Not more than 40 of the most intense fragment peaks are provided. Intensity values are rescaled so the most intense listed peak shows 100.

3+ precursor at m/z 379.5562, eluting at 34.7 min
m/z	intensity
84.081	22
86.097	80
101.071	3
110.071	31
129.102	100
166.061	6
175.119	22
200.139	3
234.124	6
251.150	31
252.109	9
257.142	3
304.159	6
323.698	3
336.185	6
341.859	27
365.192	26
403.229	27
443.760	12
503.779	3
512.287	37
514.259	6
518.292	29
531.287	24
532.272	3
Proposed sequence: LHNLKQVER, confident, 99%
PTMs: none | Calculated monoisotopic mass: 1135.6462 Da | Precursor mass error: +0.5 ppm | Share of listed intensity explained: 70% | Source protein: DNA-directed RNA polymerase subunit beta' (rpoC, Q88QP1) | Organism: Pseudomonas putida | Precursor neutral mass: 1135.647 Da
Fragment ions: 175.119 y1, 304.159 y2, 403.229 y3, 531.287 y4, 443.760 y7++, 512.287 y8++, 341.859 y8+++, 251.150 b2, 365.192 b3, 514.259 y4-NH3, 257.142 y4-H2O++, 503.779 y8-NH3++, 252.109 internal HN, 84.081 imm. K-NH3, 86.097 imm. L/I, 101.071 imm. Q, 110.071 imm. H

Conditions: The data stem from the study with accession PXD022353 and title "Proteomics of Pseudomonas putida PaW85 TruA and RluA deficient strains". The sample was prepared from Pseudomonas putida KT2440. Sample conditions: strain: PaW85 (KT2440 isogenic); material: whole cells; genotype: rluA deletion; medium: M9 glucose + casamino acids; time: mid-log phase. Protein cleavage by trypsin. The data come from LTQ Orbitrap XL.